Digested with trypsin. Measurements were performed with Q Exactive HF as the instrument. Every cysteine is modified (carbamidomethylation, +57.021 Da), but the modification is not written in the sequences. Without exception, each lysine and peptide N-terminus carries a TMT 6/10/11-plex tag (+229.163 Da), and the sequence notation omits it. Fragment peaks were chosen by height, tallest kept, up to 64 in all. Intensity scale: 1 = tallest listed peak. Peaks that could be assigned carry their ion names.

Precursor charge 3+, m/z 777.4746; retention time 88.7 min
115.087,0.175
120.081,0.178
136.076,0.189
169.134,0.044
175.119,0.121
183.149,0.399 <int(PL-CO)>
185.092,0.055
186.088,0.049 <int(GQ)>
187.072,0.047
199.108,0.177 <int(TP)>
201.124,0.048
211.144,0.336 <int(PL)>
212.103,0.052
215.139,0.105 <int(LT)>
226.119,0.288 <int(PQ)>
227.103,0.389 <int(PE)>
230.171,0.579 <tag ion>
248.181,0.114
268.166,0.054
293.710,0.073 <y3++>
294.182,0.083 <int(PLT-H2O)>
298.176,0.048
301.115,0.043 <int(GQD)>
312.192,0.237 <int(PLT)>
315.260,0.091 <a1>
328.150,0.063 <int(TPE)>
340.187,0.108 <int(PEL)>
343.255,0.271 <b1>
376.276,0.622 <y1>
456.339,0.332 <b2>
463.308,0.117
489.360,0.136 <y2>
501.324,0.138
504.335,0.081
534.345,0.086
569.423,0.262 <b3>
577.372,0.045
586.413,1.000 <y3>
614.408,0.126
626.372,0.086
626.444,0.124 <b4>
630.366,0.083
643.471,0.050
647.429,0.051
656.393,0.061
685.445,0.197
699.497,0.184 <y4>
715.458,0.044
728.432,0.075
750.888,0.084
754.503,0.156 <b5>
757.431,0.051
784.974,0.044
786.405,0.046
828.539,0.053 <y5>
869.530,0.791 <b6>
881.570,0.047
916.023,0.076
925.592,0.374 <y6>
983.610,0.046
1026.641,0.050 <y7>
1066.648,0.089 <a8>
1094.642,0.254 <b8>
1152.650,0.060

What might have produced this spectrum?
LILGQDPQPLTPELPLK
Estimated probability: 99%
Likely also present: SALIAPVPISPNAIQQIVNR (3+, m/z 777.46): y1 = 175.119 | b3 = 501.324 | b4 = 614.408 | b5 = 685.445 | y6 = 757.431 | b7 = 881.570 | y10 = 1152.650